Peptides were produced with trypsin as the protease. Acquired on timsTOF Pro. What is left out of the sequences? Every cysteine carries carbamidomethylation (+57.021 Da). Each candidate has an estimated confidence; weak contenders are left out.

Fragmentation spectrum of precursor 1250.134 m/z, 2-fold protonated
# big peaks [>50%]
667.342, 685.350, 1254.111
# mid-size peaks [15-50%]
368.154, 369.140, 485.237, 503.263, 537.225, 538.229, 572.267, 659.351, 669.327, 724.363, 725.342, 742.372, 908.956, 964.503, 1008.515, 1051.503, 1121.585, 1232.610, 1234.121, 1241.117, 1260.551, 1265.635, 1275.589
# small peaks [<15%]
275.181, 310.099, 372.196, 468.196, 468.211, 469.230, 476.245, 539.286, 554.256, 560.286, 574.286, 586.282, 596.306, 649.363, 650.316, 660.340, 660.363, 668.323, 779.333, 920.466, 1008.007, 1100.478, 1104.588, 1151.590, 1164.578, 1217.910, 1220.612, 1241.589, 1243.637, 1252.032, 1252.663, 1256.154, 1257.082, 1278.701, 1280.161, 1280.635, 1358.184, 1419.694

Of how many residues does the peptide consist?
Number of residues: 23.

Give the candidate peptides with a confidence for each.
QEQVSLGPQIAEGELNFGVAHIY
Est. probability: 99%

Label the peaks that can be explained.
- 667.342: b6-H2O
- 685.350: b6
- 572.267: b5
- 485.237: b4
- 1241.117: prec-H2O²⁺
- 725.342: b7-NH3
- 742.372: b7
- 659.351: y6
- 1008.515: y19²⁺ 13C
- 964.503: y18²⁺
- 503.263: y4
- 369.140: b3-NH3
- 368.154: b3-H2O
- 724.363: b7-H2O
- 1121.585: y21²⁺
- 1008.007: y19²⁺
- 668.323: b6-NH3
- 920.466: y8
- 1280.635: b12
- 468.211: b4-NH3
- 596.306: internal PQIAEG
- 1151.590: b11
- 554.256: b5-H2O
- 1419.694: y13